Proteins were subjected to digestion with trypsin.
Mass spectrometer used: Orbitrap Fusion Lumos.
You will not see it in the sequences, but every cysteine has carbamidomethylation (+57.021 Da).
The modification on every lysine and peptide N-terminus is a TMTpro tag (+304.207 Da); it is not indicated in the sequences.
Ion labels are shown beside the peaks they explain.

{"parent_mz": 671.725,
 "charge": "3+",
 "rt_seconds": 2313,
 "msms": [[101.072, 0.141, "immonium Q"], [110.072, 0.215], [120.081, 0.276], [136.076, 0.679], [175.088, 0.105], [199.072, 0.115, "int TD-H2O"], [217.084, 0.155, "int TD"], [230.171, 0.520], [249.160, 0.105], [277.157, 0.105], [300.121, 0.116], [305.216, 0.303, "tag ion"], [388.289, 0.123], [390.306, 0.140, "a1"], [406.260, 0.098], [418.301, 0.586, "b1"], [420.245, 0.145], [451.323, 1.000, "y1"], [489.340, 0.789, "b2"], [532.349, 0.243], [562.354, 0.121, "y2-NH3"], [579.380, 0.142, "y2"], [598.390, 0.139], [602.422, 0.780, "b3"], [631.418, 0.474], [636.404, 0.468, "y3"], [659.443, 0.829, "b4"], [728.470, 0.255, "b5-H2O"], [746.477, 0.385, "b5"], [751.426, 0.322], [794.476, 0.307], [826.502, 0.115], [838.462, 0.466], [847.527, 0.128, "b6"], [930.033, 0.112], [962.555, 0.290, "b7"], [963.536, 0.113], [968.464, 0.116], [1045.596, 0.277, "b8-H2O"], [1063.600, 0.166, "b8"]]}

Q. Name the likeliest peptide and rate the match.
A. LALGSTDTLSNGQK
P(correct): 99%
Could also be: n/a

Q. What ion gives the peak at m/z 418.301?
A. The peak at m/z 418.301 comes from b1, that is, the first residue (L), charge 1+.

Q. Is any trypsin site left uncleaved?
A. None.

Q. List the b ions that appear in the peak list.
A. b1, b2, b3, b4, b5, b6, b7 and b8.